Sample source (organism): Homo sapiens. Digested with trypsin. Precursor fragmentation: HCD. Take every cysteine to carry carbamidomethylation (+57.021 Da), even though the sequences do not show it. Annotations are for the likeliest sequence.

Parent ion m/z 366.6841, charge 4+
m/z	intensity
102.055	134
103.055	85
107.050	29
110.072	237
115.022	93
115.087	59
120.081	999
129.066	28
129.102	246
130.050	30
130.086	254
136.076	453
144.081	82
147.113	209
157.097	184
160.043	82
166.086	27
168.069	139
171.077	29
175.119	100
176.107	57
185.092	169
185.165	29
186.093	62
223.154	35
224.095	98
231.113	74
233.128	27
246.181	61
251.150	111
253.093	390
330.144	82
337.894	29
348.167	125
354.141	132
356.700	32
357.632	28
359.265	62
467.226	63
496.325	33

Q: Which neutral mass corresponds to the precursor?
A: Neutral mass: 1462.707 Da; formula: (m/z − 1.00728) × 4.

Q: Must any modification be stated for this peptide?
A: No modifications to list.

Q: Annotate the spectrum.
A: 147.113 y1 +K | 246.181 y2 +V | 359.265 y3 +L | 496.325 y4 +H | 356.700 y6++ +TD | 185.092 b2 +SP | 129.102 y1-H2O | 130.086 y1-NH3 | 330.144 b3-H2O | 157.097 a2 | 223.154 int HL-CO | 251.150 int HL | 253.093 int DH | 354.141 int TDH | 467.226 int TDHL | 102.055 E immonium | 110.072 H immonium | 120.081 F immonium | 136.076 Y immonium

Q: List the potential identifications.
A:
1. SPYQEFTDHLVK (almost certain)

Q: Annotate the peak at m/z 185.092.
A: For m/z 185.092, the assignment is b2: the first 2 residues (SP), charge 1+.

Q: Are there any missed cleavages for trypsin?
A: No.